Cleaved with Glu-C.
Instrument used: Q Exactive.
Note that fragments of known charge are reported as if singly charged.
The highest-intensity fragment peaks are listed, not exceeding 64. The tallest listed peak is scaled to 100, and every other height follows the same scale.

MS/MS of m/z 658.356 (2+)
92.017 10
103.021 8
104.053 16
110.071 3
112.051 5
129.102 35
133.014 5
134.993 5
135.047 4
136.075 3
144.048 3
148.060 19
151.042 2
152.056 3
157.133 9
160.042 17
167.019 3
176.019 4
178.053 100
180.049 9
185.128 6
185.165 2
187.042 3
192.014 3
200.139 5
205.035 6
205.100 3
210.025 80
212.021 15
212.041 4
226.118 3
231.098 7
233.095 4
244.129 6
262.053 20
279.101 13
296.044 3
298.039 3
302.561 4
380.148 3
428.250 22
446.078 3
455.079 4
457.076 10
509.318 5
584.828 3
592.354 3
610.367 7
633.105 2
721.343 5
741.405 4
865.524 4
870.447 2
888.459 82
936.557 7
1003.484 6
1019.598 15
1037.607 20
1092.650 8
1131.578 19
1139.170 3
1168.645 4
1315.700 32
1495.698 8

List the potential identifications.
LAKDPRIAATME
Est. probability: 99%

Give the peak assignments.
{"immonium M": 104.053, "y1": 148.060, "a2": 157.133, "b2": 185.128, "int(AAT-H2O)": 226.118, "int(AAT)": 244.129, "y2": 279.101, "y3": 380.148, "b4": 428.250, "int(PRIAA)": 509.318, "b11^2+": 584.828, "int(PRIAAT)": 610.367, "b8": 865.524, "y8-H2O": 870.447, "y8": 888.459, "b9": 936.557, "y9": 1003.484, "b10-H2O": 1019.598, "b10": 1037.607, "y10": 1131.578, "b11": 1168.645, "prec": 1315.700}

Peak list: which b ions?
b2, b4, b8, b9, b10 and b11.

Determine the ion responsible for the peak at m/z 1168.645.
That's b11 at m/z 1168.645, in other words the first 11 residues (LAKDPRIAATM), charge 1+.